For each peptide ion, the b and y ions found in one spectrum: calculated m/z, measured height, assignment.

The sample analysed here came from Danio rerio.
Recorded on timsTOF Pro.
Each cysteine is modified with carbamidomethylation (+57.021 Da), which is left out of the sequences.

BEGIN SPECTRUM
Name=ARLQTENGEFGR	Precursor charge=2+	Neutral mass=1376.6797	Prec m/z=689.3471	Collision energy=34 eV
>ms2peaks
341.230 <8027> b(3) | 379.209 <7183> y(3) | 469.288 <4929> b(4) | 508.251 <2957> y(4) | 565.273 <10000> y(5)
570.336 <5352> b(5) | 679.316 <2817> y(6) | 699.378 <6479> b(6) | 808.358 <1549> y(7) | 870.443 <3240> b(8)
909.406 <4226> y(8) | 999.485 <3521> b(9) | 1037.465 <7744> y(9) | 1150.549 <1409> y(10)
END SPECTRUM

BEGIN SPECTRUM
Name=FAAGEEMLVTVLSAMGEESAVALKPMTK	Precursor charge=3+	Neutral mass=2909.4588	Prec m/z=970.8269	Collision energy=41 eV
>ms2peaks
290.150 <3401> b(3) | 444.273 <5801> y(8)++ | 476.214 <6001> b(5) | 476.254 <8198> y(4) | 523.307 <2000> y(10)++
604.349 <1899> y(5) | 605.257 <5498> b(6) | 652.350 <4199> y(12)++ | 717.433 <2600> y(6) | 736.297 <900> b(7)
788.470 <3401> y(7) | 825.415 <10000> y(16)++ | 849.381 <3000> b(8) | 881.958 <3501> y(17)++ | 931.492 <6001> y(18)++
948.450 <3000> b(9) | 982.016 <6201> y(19)++ | 1031.550 <4099> y(20)++ | 1049.497 <4900> b(10) | 1088.092 <4099> y(21)++
1153.612 <1300> y(22)++ | 1218.114 <2300> b(24)++ | 1218.133 <900> y(23)++ | 1311.165 <5200> y(25)++ | 1346.684 <2300> y(26)++
1360.714 <900> y(13) | 1491.755 <900> y(14)
END SPECTRUM

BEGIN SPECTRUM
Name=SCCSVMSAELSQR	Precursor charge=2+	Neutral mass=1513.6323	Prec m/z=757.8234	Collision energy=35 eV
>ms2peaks
248.070 <7554> b(2) | 303.178 <3445> y(2) | 390.210 <10000> y(3) | 408.101 <6558> b(3) | 495.133 <5112> b(4)
503.294 <5332> y(4) | 594.201 <6333> b(5) | 632.336 <3555> y(5) | 703.373 <2778> y(6) | 725.242 <4556> b(6)
790.405 <3000> y(7) | 812.274 <5889> b(7) | 921.446 <5332> y(8) | 1012.353 <2333> b(9) | 1020.514 <3667> y(9)
1107.546 <5332> y(10) | 1267.577 <2222> y(11)
END SPECTRUM

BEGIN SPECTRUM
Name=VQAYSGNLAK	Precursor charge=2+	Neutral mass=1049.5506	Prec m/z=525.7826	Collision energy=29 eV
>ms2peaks
299.171 <6616> b(3) | 331.234 <5386> y(3) | 445.277 <8306> y(4) | 462.235 <6309> b(4) | 502.298 <3384> y(5)
589.330 <6309> y(6) | 606.288 <5845> b(6) | 752.394 <10000> y(7) | 823.431 <6001> y(8) | 951.489 <4922> y(9)
END SPECTRUM

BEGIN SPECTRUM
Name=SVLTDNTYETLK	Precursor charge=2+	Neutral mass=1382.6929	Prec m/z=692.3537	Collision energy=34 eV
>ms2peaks
260.197 <8335> y(2) | 300.192 <7891> b(3) | 361.245 <2444> y(3) | 401.239 <2444> b(4) | 490.287 <10000> y(4)
516.266 <1111> b(5) | 630.309 <5889> b(6) | 653.350 <7446> y(5) | 731.357 <2556> b(7) | 754.398 <2556> y(6)
868.441 <6001> y(7) | 894.420 <1111> b(8) | 983.468 <6445> y(8) | 1084.516 <6333> y(9) | 1197.600 <5112> y(10)
END SPECTRUM

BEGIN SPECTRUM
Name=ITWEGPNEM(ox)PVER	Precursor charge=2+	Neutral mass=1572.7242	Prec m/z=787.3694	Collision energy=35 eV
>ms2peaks
304.162 <10000> y(2) | 401.218 <4285> b(3) | 500.283 <4082> y(4) | 530.261 <2449> b(4) | 587.282 <8569> b(5)
647.318 <3877> y(5) | 684.335 <5103> b(6) | 776.361 <7959> y(6) | 890.404 <3877> y(7) | 987.456 <7959> y(8)
1044.478 <4897> y(9) | 1173.521 <6938> y(10)
END SPECTRUM

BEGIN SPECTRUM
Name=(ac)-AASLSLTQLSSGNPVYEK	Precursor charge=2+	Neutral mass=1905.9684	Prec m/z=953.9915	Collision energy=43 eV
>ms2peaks
272.124 <10000> b(3) | 276.155 <3308> y(2) | 385.208 <4136> b(4) | 439.219 <1730> y(3) | 472.240 <2632> b(5)
538.287 <827> y(4) | 585.324 <2932> b(6) | 635.340 <2406> y(5) | 686.372 <2781> b(7) | 749.383 <1804> y(6)
806.404 <752> y(7) | 814.430 <3232> b(8) | 893.436 <2030> y(8) | 927.515 <1654> b(9) | 980.468 <1730> y(9)
1014.547 <1578> b(10) | 1093.552 <2330> y(10) | 1221.611 <677> y(11) | 1322.659 <2256> y(12) | 1522.775 <1730> y(14)
END SPECTRUM

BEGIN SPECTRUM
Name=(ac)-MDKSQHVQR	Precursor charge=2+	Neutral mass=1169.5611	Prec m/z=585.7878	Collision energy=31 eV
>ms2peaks
289.085 <828> b(2) | 303.178 <3171> y(2) | 402.246 <3069> y(3) | 417.180 <448> b(3) | 504.212 <1310> b(4)
539.305 <10000> y(4) | 632.271 <931> b(5) | 667.363 <3069> y(5) | 754.395 <6587> y(6) | 769.330 <1379> b(6)
868.398 <2103> b(7) | 882.490 <1000> y(7) | 996.457 <379> b(8) | 997.517 <2137> y(8)
END SPECTRUM

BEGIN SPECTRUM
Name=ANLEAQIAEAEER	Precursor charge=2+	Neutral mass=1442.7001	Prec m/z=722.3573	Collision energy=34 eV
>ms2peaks
186.087 <1238> b(2) | 299.171 <6436> b(3) | 304.162 <3665> y(2) | 428.214 <2524> b(4) | 433.204 <6484> y(3)
499.251 <2822> b(5) | 504.241 <7227> y(4) | 627.310 <3911> b(6) | 633.284 <3564> y(5) | 704.321 <10000> y(6)
740.394 <1732> b(7) | 811.431 <1486> b(8) | 817.405 <5298> y(7) | 940.473 <1732> b(9) | 945.464 <2278> y(8)
1011.511 <2327> b(10) | 1016.501 <3318> y(9) | 1140.553 <2079> b(11) | 1145.543 <3069> y(10) | 1258.627 <446> y(11)
END SPECTRUM

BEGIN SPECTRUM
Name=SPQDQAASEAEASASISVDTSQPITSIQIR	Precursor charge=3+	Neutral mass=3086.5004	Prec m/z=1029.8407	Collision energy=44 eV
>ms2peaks
288.203 <3691> y(2) | 313.151 <5078> b(3) | 416.262 <3770> y(3) | 428.178 <692> b(4) | 464.285 <1538> y(8)++
528.314 <6001> y(9)++ | 529.346 <769> y(4) | 556.236 <1923> b(5) | 616.378 <3691> y(5) | 627.273 <2847> b(6)
698.310 <2076> b(7) | 717.425 <4385> y(6) | 772.918 <3230> y(14)++ | 785.342 <1846> b(8) | 829.460 <5229> y(15)++
830.509 <3538> y(7) | 914.385 <3076> b(9) | 927.562 <10000> y(8) | 985.422 <3538> b(10) | 1055.621 <2076> y(9)
1114.465 <1461> b(11) | 1142.653 <2847> y(10) | 1185.502 <692> b(12) | 1243.700 <1000> y(11) | 1272.534 <1538> b(13)
1343.571 <2000> b(14) | 1358.727 <692> y(12) | 1457.796 <1923> y(13) | 1543.687 <769> b(16) | 1544.828 <3616> y(14)
END SPECTRUM

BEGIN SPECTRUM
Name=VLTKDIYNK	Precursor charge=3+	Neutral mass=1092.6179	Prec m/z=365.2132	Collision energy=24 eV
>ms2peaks
261.156 <7715> y(2) | 269.155 <5903> y(4)++ | 279.168 <3713> b(5)++ | 390.716 <1904> y(6)++ | 417.242 <10000> b(7)++
424.219 <7524> y(3) | 441.240 <6284> y(7)++ | 497.782 <6094> y(8)++ | 537.303 <5430> y(4) | 557.329 <857> b(5)
652.330 <7144> y(5) | 670.413 <3618> b(6) | 780.425 <5332> y(6) | 881.473 <2095> y(7)
END SPECTRUM